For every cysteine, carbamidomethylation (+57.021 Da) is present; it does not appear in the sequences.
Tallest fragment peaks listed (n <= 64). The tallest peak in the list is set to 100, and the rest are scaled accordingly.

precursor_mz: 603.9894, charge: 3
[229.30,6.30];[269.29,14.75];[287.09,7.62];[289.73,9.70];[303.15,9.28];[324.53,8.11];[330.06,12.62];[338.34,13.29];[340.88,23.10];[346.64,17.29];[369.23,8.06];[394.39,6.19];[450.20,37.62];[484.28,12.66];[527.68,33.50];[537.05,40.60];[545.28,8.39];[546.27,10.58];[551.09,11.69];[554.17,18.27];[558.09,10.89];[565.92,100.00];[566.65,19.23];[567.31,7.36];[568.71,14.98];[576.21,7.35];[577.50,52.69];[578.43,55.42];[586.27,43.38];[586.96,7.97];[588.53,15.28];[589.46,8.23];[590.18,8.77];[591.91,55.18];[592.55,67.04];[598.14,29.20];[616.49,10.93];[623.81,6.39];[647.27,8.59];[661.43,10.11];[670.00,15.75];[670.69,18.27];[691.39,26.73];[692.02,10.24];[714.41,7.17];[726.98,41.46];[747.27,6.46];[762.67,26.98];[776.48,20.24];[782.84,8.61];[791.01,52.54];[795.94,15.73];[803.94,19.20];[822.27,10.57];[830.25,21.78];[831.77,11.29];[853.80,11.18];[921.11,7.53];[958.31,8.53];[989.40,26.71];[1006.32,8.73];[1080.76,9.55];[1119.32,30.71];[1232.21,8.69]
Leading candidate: DNGALDKYEIIKFQR (99%)
Mods: none; Chemical formula: C81H128N22O25; Calculated mass: 1808.9421 Da; Matched intensity: 43%; Bond coverage: 13 of 14; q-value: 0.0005; Protein: DNA-directed RNA polymerase subunit beta (rpoB, A0A2T5IJE2); Neutral mass: 1808.946 Da; Stretches of unproven order: Y8-E9
Ions assigned:
565.92	y14+++
578.43	y4
791.01	y13++
586.27	b6
726.98	y11++
450.20	y3
527.68	y13+++
1119.32	b10
598.14	precursor-H2O+++
762.67	y12++
691.39	y5
670.69	y10++
546.27	b14+++
289.73	y4++
303.15	y2
1006.32	b9
287.09	b3
714.41	b7

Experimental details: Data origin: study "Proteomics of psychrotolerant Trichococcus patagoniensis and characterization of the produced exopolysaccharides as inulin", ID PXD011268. Sample origin: Trichococcus patagoniensis. Sample details: strain: DSM 18806T; material: cells; treatment: growth at 30 °C; extract: French press lysate, in-gel tryptic digest; fraction: gel slice d. The protease used was trypsin. Instrument = LTQ Orbitrap; fragmentation = CID. Low-resolution MS/MS; allow 0.5 m/z on fragment masses.